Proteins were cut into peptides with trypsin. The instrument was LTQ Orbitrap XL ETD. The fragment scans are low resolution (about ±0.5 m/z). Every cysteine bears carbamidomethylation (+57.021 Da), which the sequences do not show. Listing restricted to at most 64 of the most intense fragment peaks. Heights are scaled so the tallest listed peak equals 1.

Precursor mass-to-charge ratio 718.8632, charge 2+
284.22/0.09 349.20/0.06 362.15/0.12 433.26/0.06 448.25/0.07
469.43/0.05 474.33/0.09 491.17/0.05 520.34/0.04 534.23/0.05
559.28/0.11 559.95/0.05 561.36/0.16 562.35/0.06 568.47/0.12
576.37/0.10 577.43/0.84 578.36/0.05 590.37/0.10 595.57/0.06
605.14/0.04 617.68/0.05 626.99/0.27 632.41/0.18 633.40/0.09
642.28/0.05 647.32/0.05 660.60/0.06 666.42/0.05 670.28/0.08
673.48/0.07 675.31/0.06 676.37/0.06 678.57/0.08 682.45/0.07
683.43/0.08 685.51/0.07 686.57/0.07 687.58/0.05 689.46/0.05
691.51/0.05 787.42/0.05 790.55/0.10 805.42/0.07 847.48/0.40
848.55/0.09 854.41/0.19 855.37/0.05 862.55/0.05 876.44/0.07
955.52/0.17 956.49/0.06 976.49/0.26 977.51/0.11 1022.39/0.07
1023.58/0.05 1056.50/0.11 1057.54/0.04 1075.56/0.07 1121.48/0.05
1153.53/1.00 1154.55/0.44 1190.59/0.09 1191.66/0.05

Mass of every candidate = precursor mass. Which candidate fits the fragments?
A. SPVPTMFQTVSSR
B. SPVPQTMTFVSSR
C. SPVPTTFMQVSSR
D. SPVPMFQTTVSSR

SPVPTTFMQVSSR, candidate C. Ion matches (b and y): 9 for A, 9 for B, 11 for C and 9 for D.

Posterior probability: 99%
Annotated peaks: {"b3": 284.22, "y3": 349.20, "y4": 448.25, "y5-NH3": 559.28, "y10-H2O²⁺": 568.47, "y5": 576.37, "y10²⁺": 577.43, "y11²⁺": 626.99, "y6-H2O": 689.46, "y7": 854.41, "y7 13C": 855.37, "y8": 955.52, "y8 13C": 956.49, "y9": 1056.50, "y9 13C": 1057.54, "y10": 1153.53, "y10 13C": 1154.55}